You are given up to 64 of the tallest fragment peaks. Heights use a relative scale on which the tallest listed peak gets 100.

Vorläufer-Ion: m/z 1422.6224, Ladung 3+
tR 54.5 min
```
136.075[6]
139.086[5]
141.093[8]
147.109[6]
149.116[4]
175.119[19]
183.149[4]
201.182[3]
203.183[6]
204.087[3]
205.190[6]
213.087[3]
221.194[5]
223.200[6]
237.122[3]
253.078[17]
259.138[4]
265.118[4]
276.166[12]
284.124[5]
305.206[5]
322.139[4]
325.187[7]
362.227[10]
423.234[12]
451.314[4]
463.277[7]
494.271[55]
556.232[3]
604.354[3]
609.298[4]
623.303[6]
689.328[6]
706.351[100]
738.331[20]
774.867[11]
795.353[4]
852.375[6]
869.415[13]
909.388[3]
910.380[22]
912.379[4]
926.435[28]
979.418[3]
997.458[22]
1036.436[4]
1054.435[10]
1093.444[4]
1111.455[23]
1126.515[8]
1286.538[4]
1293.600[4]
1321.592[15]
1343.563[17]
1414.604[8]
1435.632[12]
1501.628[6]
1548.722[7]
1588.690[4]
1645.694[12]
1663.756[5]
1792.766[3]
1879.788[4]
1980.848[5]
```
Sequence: [+304.2054]-GTC[+57.0215]N[+0.9840]GDSGGPLNLN[+0.9840]GMTYGITSFGSSAGC[+57.0215]EAGYPDAFTR
Certainty: 0.95
Mods: an iTRAQ 8-plex tag on the N-terminus, carbamidomethylation on C3, deamidation on N4, deamidation on N14 and carbamidomethylation on C29
Monoisotopic mass: 4264.8567 Da
Precursor error: -2.6 ppm
Intensity explained: 82%
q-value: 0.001
From protein: chymotrypsin (chymotrypsin B, O18488)
Species: Penaeus vannamei
Residues the ladder does not order: G1-T2, S7-G8, P10-L11, G15-I20
Labelled peaks: imm Y = 136.075; y1 = 175.119; internal PD = 213.087; internal TY-CO = 237.122; y2-NH3 = 259.138; internal TY = 265.118; y2 = 276.166; internal PDA = 284.124; internal TYG = 322.139; internal PLN = 325.187; y3 = 423.234; b2 = 463.277; y4 = 494.271; y5 = 609.298; b3 = 623.303; y6-NH3 = 689.328; y6 = 706.351; b4 = 738.331; b5 = 795.353; y7-NH3 = 852.375; y7 = 869.415; b6 = 910.380; y8 = 926.435; b7-H2O = 979.418; y9 = 997.458; b8-H2O = 1036.436; b8 = 1054.435; b9-H2O = 1093.444; b9 = 1111.455; y10 = 1126.515; y11 = 1286.538; a11 = 1293.600; b11 = 1321.592; y12 = 1343.563; y13 = 1414.604; b12 = 1435.632; y14 = 1501.628; b13 = 1548.722; y15 = 1588.690; y16 = 1645.694; b14 = 1663.756; y17 = 1792.766; y18 = 1879.788; y19 = 1980.848

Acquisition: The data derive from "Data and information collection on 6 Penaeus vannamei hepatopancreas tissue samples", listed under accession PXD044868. The sample was taken from Penaeus vannamei. Experimental condition: material: hepatopancreas; treatment: white spot syndrome virus infection; time: 12 h post infection. Proteins were proteolysed with trypsin. Acquired on Q Exactive HF.